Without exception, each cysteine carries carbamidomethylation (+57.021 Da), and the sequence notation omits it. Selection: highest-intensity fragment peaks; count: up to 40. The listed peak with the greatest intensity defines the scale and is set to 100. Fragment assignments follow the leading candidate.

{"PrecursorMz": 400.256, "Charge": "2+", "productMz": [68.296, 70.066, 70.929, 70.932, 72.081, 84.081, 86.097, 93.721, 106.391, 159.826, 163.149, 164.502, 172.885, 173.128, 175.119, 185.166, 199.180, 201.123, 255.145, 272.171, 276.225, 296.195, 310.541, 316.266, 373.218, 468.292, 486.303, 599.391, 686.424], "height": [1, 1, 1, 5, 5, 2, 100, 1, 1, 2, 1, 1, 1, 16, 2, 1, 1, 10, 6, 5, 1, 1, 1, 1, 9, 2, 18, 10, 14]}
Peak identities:
175.119,y1
272.171,y2
373.218,y3
486.303,y4
599.391,y5
686.424,y6
201.123,b2
255.145,y2-NH3
468.292,y4-H2O
296.195,b3-H2O
173.128,a2
70.066,Imm-P
86.097,Imm-L/I
Leading candidate: LSILTPR (confidence 99%)
Mods: none
Theoretical neutral mass: 798.4963 Da
Matched intensity: 88%
Bond coverage: 6 of 6
Source protein: Protocadherin Fat 2 (FAT2, Q9NYQ8)
Position in protein: 3756-3762
Organism: Homo sapiens
Residues whose order the peaks leave open: none

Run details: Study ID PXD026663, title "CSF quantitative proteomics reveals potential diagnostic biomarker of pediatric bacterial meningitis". Sample from Homo sapiens. Experimental condition: material: cerebrospinal fluid. The proteins were cleaved with trypsin. MS instrument: Q Exactive. Where isotope peaks gave a fragment's charge, it was converted to its singly charged m/z.